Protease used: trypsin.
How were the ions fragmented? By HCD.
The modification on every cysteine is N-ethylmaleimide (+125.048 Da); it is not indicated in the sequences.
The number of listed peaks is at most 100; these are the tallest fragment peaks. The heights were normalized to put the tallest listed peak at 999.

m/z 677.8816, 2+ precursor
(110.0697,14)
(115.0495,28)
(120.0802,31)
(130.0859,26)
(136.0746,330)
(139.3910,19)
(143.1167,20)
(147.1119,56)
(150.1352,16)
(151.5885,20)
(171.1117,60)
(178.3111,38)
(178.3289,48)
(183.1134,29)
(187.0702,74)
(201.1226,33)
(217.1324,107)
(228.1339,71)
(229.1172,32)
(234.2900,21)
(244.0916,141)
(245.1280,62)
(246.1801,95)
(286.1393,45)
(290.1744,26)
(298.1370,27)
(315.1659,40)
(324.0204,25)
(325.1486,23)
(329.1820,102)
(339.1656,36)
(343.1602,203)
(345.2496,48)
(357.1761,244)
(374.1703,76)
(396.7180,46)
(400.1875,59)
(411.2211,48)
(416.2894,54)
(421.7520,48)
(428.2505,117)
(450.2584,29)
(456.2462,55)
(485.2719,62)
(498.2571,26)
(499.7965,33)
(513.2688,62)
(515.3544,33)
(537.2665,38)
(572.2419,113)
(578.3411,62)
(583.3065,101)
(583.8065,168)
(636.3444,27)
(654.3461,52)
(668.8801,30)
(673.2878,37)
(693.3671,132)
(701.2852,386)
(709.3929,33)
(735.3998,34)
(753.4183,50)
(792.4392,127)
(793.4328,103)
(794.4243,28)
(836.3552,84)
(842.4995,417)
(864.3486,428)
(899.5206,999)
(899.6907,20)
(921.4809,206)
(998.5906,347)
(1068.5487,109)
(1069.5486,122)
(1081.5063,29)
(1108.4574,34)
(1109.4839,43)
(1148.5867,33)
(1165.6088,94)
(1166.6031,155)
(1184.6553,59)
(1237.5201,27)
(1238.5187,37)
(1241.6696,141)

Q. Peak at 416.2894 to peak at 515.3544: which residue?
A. The difference is 99.0650, which corresponds to valine (V), residue mass 99.0684.

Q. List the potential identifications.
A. {"IGGEVGPETVAVVK": 0.99}

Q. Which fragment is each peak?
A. internal-GG 115.0495 | y1-17 130.0859 | a2 143.1167 | y1 147.1119 | b2 171.1117 | internal-TV-18 183.1134 | internal-GE 187.0702 | internal-TV 201.1226 | b3 228.1339 | internal-EV 229.1172 | internal-GGE 244.0916 | y2 246.1801 | internal-GEV 286.1393 | a4 329.1820 | b4-18 339.1656 | internal-GGEV 343.1602 | y3 345.2496 | b4 357.1761 | y4 416.2894 | y8^2+ 421.7520 | a5 428.2505 | y9^2+ 450.2584 | b5 456.2462 | a6 485.2719 | internal-PETVA 498.2571 | y10^2+ 499.7965 | b6 513.2688 | y5 515.3544 | precursor-18^2+ 668.8801 | y8 842.4995 | y9 899.5206 | b10-18 921.4809 | y10 998.5906 | y12 1184.6553 | y13 1241.6696